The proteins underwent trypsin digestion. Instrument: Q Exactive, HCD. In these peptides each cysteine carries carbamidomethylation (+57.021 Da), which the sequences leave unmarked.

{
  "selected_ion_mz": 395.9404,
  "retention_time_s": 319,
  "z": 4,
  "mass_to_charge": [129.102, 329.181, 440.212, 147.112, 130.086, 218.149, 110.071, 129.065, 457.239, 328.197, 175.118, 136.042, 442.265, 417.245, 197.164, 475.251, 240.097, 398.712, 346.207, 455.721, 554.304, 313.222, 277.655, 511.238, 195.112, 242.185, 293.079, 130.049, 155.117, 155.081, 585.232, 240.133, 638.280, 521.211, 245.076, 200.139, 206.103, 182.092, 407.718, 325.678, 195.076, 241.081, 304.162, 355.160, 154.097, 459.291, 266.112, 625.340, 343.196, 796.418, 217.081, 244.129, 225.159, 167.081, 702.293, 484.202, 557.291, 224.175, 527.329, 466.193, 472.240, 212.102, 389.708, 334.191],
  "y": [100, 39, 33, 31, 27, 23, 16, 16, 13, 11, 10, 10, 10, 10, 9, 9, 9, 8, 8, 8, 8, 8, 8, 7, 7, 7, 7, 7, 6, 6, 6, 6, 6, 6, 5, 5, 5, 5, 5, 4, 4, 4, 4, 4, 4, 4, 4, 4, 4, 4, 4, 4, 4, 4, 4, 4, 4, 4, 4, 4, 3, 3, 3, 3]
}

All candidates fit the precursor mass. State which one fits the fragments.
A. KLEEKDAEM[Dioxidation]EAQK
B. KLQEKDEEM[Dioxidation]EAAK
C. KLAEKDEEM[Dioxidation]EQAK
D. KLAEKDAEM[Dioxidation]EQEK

Answer: C, KLAEKDEEM[Dioxidation]EQAK.

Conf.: fairly confident, 90%
Matched peaks:
y1-H2O	129.102
y1-NH3	130.086
y1	147.112
y2-H2O	200.139
y2	218.149
b2-H2O	224.175
b2-NH3	225.159
b2	242.185
b3	313.222
y3-H2O	328.197
y3-NH3	329.181
b6-H2O++	334.191
b6++	343.196
y3	346.207
b7-H2O++	398.712
b7++	407.718
b4	442.265
y4-H2O	457.239
b8++	472.240
y4	475.251
y5	638.280
b7-H2O	796.418